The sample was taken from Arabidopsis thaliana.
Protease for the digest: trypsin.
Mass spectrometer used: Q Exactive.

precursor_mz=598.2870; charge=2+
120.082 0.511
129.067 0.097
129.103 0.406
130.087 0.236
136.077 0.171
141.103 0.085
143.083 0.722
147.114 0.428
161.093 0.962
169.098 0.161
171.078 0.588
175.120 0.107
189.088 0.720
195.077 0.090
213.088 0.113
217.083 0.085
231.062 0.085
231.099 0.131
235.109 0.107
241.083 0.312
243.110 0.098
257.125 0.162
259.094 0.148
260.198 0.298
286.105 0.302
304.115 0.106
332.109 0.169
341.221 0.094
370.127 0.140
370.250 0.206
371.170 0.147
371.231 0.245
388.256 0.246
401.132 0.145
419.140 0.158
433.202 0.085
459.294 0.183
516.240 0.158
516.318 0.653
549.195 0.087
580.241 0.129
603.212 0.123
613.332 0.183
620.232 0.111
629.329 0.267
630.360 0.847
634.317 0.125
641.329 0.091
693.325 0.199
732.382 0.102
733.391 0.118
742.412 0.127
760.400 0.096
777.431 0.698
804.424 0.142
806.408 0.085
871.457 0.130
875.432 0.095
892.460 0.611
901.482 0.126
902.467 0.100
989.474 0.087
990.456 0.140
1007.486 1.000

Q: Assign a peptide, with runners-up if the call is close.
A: STDDFNGAQLK [secure, 99%]

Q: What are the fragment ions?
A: {"imm F": 120.082, "internal GA": 129.067, "y1-18": 129.103, "y1-17": 130.087, "y1": 147.114, "a2": 161.093, "b2-18": 171.078, "b2": 189.088, "internal TD": 217.083, "internal DD": 231.062, "internal NGA": 243.110, "internal GAQ": 257.125, "y2": 260.198, "b3-18": 286.105, "b3": 304.115, "internal TDD": 332.109, "internal NGAQ": 371.170, "y3-17": 371.231, "y3": 388.256, "b4-18": 401.132, "b4": 419.140, "y4": 459.294, "y5": 516.318, "y6-17": 613.332, "y6": 630.360, "y7-17": 760.400, "y7": 777.431, "y8-17": 875.432, "y8": 892.460, "y9-18": 989.474, "y9-17": 990.456, "y9": 1007.486}

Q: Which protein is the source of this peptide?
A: 26S proteasome regulatory subunit 6A homolog B (RPT5B, O04019), residues 371 to 381 (not unique: other genes encoding it, 7).

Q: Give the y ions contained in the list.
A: y1, y2, y3, y4, y5, y6, y7, y8 and y9.

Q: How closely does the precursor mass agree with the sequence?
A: +6.5 ppm, based on a calculated m/z of 598.2831.